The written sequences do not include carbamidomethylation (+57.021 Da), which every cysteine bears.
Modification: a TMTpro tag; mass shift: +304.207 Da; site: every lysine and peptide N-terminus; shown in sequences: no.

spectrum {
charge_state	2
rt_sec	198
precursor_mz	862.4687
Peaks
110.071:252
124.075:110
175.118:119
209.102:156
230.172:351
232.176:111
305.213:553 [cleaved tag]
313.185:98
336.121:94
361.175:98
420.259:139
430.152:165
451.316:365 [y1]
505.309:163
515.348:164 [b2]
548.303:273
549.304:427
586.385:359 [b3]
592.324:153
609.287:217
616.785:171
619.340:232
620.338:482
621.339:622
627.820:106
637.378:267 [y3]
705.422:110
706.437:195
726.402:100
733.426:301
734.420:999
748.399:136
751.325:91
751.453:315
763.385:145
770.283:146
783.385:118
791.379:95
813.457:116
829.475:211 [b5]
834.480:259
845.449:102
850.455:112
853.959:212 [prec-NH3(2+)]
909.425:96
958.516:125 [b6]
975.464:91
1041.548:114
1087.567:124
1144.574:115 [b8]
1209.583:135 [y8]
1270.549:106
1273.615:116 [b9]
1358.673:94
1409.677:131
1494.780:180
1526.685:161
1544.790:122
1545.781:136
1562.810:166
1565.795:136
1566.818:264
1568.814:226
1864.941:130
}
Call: PLAENEEGEK
Assignment confidence: confident, 99%
Next best: none in contention
Mods: only the fixed ones | Theoretical neutral mass: 1722.9285 Da | Precursor mass error: -3.3 ppm | Intensity explained: 21% | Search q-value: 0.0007 | Precursor neutral mass: 1722.923 Da | Order not shown by the fragments: P1-L2, E4-N5

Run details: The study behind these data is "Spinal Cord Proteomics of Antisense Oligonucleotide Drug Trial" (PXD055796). The origin of the sample is Homo sapiens. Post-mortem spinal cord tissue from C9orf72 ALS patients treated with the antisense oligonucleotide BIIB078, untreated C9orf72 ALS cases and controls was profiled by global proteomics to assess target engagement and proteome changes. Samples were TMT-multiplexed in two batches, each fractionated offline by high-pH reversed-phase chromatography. The sample: run type: fraction series; material: spinal cord tissue; extract: high-pH reversed-phase peptide fraction; fraction: 49. Digestion enzyme: trypsin. Instrument used: Orbitrap Astral. Fragmentation used: HCD.